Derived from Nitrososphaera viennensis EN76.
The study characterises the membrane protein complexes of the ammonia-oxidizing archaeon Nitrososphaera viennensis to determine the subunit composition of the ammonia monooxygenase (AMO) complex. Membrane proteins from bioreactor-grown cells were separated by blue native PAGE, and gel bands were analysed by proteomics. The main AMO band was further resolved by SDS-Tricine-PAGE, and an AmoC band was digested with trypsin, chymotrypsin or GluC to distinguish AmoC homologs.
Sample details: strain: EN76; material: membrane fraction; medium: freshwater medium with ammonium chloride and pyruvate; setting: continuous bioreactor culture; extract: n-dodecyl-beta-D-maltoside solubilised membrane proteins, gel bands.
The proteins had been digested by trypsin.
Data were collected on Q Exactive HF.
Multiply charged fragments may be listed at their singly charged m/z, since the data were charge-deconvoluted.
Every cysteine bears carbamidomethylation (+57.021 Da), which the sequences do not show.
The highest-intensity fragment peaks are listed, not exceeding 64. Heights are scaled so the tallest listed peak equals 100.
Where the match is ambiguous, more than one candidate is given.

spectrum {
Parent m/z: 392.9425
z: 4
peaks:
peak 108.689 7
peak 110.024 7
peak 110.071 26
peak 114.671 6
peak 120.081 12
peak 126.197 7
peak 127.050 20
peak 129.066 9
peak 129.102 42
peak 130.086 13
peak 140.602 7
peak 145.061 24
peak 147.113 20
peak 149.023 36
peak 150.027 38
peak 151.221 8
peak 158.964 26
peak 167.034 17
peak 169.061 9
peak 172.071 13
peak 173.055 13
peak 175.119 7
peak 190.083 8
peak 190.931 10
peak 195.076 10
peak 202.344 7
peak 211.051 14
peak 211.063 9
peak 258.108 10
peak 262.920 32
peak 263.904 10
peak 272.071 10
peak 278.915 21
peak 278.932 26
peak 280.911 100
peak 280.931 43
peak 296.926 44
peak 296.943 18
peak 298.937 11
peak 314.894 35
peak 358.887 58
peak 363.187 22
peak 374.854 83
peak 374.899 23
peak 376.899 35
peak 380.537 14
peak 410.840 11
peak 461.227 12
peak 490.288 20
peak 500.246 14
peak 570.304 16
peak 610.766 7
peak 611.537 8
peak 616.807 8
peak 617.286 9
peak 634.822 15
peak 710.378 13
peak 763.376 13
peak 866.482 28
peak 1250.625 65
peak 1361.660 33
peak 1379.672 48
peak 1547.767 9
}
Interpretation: DGQECLRPIHTDK - firm, 99%
Precursor mass error: -0.3 ppm | From protein: Uncharacterized protein (NVIE_028510, A0A060HPQ8) | Residues: 86-98 | Taxon: Nitrososphaera viennensis | Measured neutral mass: 1567.741 Da | Order taken from the database: D1-G2, P8-I9, T11-D12
What each peak is: {"110.071": "imm. H", "129.102": "y1-H2O", "130.086": "y1-NH3", "145.061": "a2", "147.113": "y1", "173.055": "b2", "363.187": "y3", "380.537": "y9^3", "490.288": "y8^2", "500.246": "y4", "570.304": "y9^2", "634.822": "y10^2", "710.378": "y6", "866.482": "y7", "1250.625": "y10-H2O", "1379.672": "y11-NH3"}